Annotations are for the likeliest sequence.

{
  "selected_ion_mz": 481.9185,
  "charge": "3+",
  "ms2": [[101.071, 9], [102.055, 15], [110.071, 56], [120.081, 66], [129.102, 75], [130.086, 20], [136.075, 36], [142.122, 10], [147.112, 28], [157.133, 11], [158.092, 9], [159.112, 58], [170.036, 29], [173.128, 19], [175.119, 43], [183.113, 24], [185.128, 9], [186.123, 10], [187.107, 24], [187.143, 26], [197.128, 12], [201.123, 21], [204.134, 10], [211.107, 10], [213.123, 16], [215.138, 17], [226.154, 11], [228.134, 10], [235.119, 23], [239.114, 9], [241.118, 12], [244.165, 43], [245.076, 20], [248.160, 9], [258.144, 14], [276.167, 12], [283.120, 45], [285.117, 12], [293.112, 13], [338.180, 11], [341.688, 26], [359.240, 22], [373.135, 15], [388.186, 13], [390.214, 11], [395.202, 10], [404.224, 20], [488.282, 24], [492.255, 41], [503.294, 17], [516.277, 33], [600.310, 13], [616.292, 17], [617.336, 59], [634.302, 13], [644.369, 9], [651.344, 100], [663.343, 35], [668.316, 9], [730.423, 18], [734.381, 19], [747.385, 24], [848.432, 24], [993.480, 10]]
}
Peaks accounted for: y1-18 = 129.102 | immonium F = 120.081 | immonium H = 110.071 | y2 = 244.165 | y6 = 663.343 | y5 = 516.277 | y1 = 147.112 | b2-18 = 183.113 | b2 = 201.123 | y1-17 = 130.086 | y7 = 734.381 | a2 = 173.128 | y2-18 = 226.154 | internal SLH = 338.180 | y9 = 993.480
ID: LSLHC[+57.0215]VAFGTNPK (prob. 99%)
PTMs: carbamidomethylation on C5 | Share of listed intensity explained: 32% | Bond coverage: 7 of 12 | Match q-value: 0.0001 | Neutral mass: 1442.734 Da

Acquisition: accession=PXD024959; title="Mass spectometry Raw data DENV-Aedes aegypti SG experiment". Species listed for the study: Aedes aegypti and Dengue virus. Digested with trypsin.